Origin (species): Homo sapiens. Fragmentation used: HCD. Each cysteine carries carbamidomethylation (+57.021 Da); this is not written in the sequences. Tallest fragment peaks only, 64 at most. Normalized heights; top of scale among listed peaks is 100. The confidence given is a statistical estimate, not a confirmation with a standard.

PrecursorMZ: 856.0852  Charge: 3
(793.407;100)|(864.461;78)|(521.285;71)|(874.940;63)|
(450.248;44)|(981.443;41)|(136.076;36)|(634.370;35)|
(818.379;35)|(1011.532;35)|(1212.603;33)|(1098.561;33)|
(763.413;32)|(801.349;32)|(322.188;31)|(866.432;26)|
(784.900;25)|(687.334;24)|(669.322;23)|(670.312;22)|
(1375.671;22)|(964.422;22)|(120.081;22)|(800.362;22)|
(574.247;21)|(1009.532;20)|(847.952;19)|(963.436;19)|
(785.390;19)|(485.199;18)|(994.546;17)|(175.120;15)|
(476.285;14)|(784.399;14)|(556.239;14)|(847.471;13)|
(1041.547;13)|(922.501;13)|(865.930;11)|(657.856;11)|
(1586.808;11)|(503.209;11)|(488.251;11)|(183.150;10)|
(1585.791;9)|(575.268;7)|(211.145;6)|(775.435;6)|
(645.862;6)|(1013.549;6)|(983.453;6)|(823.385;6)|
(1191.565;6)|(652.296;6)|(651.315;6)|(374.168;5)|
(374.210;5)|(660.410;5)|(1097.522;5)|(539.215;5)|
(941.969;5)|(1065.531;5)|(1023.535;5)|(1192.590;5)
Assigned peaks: y1 +R = 175.120, y2 +F = 322.188, y3 +Q = 450.248, y4 +A = 521.285, y5 +L = 634.370, y6 +E = 763.413, y7 +T = 864.461, y8 +F = 1011.532, y9 +S = 1098.561, y10 +N = 1212.603, y11 +Y = 1375.671, y13(2+) +PL = 793.407, y14(2+) +Y = 874.940, b4 = 374.168, b5 +E = 503.209, b6 +A = 574.247, b7 +L = 687.334, b8 +M = 818.379, b9 +Y = 981.443, b11 +PL = 1191.565, y13-H2O(2+) = 784.399, y13-NH3(2+) = 784.900, y14-H2O(2+) = 865.930, y14-NH3(2+) = 866.432, b5-H2O = 485.199, b6-H2O = 556.239, b7-H2O = 669.322, b7-NH3 = 670.312, b8-H2O = 800.362, b8-NH3 = 801.349, b9-H2O = 963.436, PL-CO internal = 183.150, PL internal = 211.145, YPL internal = 374.210, PLYN internal = 488.251, imm. F = 120.081, imm. Y = 136.076
Best hit: SANTEALMYPLYNSFTELAQFR
ID confidence: confident
Mods: none | Formula: C116H172N28O36S | Intensity explained: 80% | Backbone bonds with an ion: 17 of 21 | Organism: Homo sapiens | Residues whose order the peaks leave open: S1-T4, P10-L11